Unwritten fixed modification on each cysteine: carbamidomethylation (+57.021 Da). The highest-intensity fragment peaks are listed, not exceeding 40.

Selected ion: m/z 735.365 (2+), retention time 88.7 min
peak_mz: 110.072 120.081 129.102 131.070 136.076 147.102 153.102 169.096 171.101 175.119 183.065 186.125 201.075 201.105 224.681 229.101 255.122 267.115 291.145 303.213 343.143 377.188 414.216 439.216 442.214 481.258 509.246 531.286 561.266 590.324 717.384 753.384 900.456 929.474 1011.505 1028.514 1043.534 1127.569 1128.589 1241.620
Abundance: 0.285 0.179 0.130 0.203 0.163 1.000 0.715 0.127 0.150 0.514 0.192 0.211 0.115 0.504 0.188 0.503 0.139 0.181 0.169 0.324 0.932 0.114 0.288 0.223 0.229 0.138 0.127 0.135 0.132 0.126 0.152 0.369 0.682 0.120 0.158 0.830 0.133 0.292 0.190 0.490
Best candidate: PMNVQFYTSQVR (99%)
Modified residues: none
Theoretical neutral mass: 1468.7133 Da
Cleavages seen: 7 of 11
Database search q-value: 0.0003
Taxon: Chlamydomonas reinhardtii
Measured neutral mass: 1468.715 Da
Order taken from the database: P1-M2, T8-V11
Annotated peaks: 343.143 = b3, 1028.514 = y8, 900.456 = y7, 175.119 = y1, 201.105 = a2, 229.101 = b2, 1241.620 = y10, 753.384 = y6, 1127.569 = y9, 414.216 = a4, 442.214 = b4, 120.081 = immonium F, 136.076 = immonium Y, 590.324 = y5

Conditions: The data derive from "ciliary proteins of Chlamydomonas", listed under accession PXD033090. Sample species: Chlamydomonas reinhardtii. Conditions of this sample: strain: 21gr (CC-1690, mt+); genotype: wild type; material: cilia. Digestion: trypsin. The spectra come from Q Exactive HF, and fragmentation was by HCD.